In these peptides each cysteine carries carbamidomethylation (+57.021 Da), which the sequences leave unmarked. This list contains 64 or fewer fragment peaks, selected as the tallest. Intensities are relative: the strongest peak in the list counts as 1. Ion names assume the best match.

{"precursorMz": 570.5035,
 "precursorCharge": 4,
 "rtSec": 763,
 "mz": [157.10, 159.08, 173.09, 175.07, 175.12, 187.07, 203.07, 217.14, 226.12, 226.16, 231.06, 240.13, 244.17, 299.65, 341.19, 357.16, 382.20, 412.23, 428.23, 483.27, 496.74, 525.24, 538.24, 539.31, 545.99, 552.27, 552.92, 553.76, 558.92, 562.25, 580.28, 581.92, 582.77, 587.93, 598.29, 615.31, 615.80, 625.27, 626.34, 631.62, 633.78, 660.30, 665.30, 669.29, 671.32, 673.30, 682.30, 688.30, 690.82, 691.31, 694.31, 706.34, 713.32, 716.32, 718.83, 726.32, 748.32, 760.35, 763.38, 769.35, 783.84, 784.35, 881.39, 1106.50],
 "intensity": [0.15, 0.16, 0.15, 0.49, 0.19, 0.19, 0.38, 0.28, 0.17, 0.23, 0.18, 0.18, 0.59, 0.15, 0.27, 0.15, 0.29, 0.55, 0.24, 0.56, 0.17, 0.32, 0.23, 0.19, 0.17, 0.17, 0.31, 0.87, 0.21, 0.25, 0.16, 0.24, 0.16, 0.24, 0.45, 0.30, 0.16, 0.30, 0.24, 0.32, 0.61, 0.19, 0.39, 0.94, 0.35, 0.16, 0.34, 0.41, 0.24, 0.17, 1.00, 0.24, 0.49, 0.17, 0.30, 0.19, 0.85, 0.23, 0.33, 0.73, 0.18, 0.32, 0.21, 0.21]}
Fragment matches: 748.32 is b13 2+, 483.27 is y5, 412.23 is y4, 713.32 is y7, 598.29 is y6, 682.30 is b12-NH3 2+, 784.35 is y8, 341.19 is y3, 706.34 is b6-NH3, 690.82 is b12 2+, 538.24 is b4, 783.84 is b14 2+, 582.77 is b10 2+, 580.28 is y6-H2O, 299.65 is y6 2+, 357.16 is y7 2+
Sequence: KM(+15.99)FDKGPDQTTDDADDAAGHK (highly likely)
Elemental formula: C93H143N27O38S; Mass error: +1.8 ppm; Matched intensity: 26%; Bond coverage: 9 of 20; Source protein: Regulatory-associated protein of mTOR (Rptor, Q8K4Q0); Protein's organism: Mus musculus

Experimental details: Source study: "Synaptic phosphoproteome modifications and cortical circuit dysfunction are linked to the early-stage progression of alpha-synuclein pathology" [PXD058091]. The sample was obtained from Mus musculus. Sample details: strain: C57; material: sensorimotor cortex homogenate; treatment: alpha-synuclein preformed fibrils; time: 3 months post-injection; extract: phosphopeptide enrichment (PolyMAC). The protein sample was treated with trypsin for digestion. Measured on Orbitrap Fusion Lumos (HCD).